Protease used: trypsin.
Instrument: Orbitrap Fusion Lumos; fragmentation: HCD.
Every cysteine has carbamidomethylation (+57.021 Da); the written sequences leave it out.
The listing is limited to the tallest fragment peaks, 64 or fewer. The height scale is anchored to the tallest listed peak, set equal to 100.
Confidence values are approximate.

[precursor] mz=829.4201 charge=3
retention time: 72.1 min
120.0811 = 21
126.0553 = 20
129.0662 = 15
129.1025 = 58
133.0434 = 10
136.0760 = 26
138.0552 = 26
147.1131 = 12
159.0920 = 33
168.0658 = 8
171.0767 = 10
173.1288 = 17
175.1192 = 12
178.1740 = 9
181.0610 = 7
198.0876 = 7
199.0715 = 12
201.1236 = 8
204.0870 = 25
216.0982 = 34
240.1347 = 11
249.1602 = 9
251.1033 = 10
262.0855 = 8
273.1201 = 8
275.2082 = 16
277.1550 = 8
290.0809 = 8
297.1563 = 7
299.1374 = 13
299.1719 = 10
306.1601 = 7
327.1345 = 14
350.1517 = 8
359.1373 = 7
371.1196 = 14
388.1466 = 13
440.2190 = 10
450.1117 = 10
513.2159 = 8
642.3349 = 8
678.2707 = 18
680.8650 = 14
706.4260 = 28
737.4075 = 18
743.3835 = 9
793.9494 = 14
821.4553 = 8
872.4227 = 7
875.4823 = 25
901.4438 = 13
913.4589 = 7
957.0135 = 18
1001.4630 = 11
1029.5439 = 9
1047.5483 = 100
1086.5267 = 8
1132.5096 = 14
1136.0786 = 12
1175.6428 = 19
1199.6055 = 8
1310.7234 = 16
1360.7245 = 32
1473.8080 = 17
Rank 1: TNGDWYYILGQKPEDGGGFLKK, probability 99%
Modified residues: none | Molecular formula: C115H168N28O34 | Calculated mass: 2485.2278 Da | Precursor error: +4.3 ppm | Intensity explained: 65% | Residues the ladder does not order: T1-N2, G10-Q11, P13-E14, G16-L20
Matched peaks:
ion	m/z
y1	147.1131
y2	275.2082
y7	706.4260
y8	821.4553
y10	1047.5483
y11	1175.6428
y13	1360.7245
y13^2	680.8650
y14	1473.8080
y14^2	737.4075
y15^2	793.9494
y16^2	875.4823
y17^2	957.0135
y20^2	1136.0786
b2	216.0982
b3	273.1201
b4	388.1466
y1-18	129.1025
y10-18	1029.5439
b2-18	198.0876
b2-17	199.0715
b4-17	371.1196
internal YI-28	249.1602
internal YI	277.1550
internal YY-28	299.1374
internal LGQ	299.1719
internal YY	327.1345
internal WY	350.1517
internal GDW	359.1373
internal YYI	440.2190
internal WYY	513.2159
imm(F)	120.0811
imm(Y)	136.0760
imm(W)	159.0920